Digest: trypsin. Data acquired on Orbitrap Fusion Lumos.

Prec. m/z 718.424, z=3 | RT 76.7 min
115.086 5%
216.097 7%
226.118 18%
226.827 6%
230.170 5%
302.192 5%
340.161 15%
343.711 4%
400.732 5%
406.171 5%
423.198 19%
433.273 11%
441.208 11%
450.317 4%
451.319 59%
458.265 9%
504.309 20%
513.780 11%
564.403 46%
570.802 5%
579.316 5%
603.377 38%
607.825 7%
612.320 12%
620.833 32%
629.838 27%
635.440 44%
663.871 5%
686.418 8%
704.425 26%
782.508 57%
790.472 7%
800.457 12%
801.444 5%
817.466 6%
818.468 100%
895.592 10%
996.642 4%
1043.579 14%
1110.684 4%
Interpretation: (tmtpro)-QAVTNPQNTLFAIK(tmtpro), near certain, 99%
Modifications: a TMTpro tag on the N-terminus and a TMTpro tag on K14
Calculated mass: 2152.2501 Da
Backbone bonds with an ion: 12 of 13
Precursor neutral mass: 2152.250 Da
What each peak is:
451.319,y1
564.403,y2
635.440,y3
782.508,y4
895.592,y5
996.642,y6
1110.684,y7
433.273,b1
504.309,b2
603.377,b3
704.425,b4
818.468,b5
1043.579,b7
686.418,b4-H2O
800.457,b5-H2O
801.444,b5-NH3
790.472,a5
216.097,int(TN)
226.118,int(PQ)
340.161,int(NPQ)
441.208,int(TNPQ)